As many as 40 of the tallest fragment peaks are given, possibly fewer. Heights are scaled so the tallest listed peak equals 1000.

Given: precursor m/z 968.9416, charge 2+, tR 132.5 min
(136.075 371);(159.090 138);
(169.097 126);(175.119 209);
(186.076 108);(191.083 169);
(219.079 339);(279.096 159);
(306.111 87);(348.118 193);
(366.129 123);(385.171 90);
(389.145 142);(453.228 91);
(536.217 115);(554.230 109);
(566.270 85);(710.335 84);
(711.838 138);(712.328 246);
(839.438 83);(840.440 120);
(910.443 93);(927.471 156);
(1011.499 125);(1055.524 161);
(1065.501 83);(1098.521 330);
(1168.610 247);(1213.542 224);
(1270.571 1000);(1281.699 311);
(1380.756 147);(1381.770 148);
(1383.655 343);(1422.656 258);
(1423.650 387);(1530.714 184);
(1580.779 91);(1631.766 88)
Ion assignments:
175.119,y1 +R
453.228,y3 +MF
710.335,y5 +QE
910.443,y7 +SI
1011.499,y8 +T
1098.521,y9 +S
1213.542,y10 +N(+0.98)
1270.571,y11 +G
1383.655,y12 +I
1530.714,y13 +F
1631.766,y14 +T
219.079,b2 +M(+15.99)A
306.111,b3 +S
554.230,b5 +TF
389.145,b4-H2O
536.217,b5-H2O
191.083,a2
Rank 1: M(+15.99)ASTFIGN(+0.98)STSIQEMFR
Assignment confidence: confident, 99%
Alternatives: -
Molecular formula: C82H129N21O29S2
Calculated mass: 1935.8707 Da
Cleavages seen: 12 of 16
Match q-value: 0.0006
Order taken from the database: M1-A2, S11-I12, Q13-E14, M15-F16

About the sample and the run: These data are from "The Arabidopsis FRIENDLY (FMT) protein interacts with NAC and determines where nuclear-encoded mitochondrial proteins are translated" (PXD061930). The sample was sourced from Arabidopsis thaliana. Experimental condition: material: seedlings; time: 8 days growth, 6 h biotin labelling; medium: liquid medium; extract: streptavidin-purified biotinylated proteins, on-bead trypsin digest. The peptides come from proteins digested with trypsin. For these measurements the instrument was Q Exactive Plus.